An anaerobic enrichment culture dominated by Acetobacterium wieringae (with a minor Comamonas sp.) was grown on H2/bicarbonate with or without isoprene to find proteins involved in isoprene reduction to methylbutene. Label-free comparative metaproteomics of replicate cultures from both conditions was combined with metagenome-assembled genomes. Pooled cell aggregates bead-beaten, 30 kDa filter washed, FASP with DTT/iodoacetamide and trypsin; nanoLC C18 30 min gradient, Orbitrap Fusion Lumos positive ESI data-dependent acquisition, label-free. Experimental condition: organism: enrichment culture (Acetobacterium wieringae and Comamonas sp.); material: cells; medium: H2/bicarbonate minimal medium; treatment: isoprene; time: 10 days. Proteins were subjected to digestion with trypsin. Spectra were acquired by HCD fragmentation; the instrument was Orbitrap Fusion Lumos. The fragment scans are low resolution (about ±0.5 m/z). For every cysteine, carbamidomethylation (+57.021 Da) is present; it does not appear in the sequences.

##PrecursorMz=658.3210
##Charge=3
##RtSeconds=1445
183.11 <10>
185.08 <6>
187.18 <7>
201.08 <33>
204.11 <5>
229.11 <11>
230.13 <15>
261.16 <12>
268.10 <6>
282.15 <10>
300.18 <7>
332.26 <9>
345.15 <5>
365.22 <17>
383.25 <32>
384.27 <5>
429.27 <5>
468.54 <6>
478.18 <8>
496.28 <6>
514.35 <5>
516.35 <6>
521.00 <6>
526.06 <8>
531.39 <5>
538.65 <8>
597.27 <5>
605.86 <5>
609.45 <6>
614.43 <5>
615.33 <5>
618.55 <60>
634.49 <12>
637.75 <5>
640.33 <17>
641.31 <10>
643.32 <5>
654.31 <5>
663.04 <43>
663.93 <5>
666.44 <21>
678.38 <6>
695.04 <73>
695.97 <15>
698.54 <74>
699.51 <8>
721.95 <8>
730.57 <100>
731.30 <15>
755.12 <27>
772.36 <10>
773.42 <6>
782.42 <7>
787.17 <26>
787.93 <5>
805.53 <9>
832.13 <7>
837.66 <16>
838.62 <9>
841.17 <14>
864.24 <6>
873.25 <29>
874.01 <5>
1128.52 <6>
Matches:
1. EVATIAGGGGGGRPDM[Oxidation]AQAGGK - high, 99%
Modified residues: oxidation on M16 | Calculated mass: 1971.9432 Da | Precursor mass error: -1.0 ppm | Intensity explained: 45% | Stretches of unproven order: E1-V2, G9-D15, A17-Q18, G21-K22
What each peak is: [(204.11, "y(2)"), (261.16, "y(3)"), (332.26, "y(4)"), (531.39, "y(6)"), (678.38, "y(7)"), (637.75, "y(14)++"), (666.44, "y(15)++"), (695.04, "y(16)++"), (730.57, "y(17)++"), (787.17, "y(18)++"), (837.66, "y(19)++"), (229.11, "b(2)"), (300.18, "b(3)"), (721.95, "b(16)++"), (187.18, "y(2)-NH3"), (282.15, "b(3)-H2O"), (383.25, "b(4)-H2O"), (496.28, "b(5)-H2O"), (201.08, "a(2)"), (873.25, "y(20)++ or y(9)-NH3"), (384.27, "b(4)-H2O 13C")]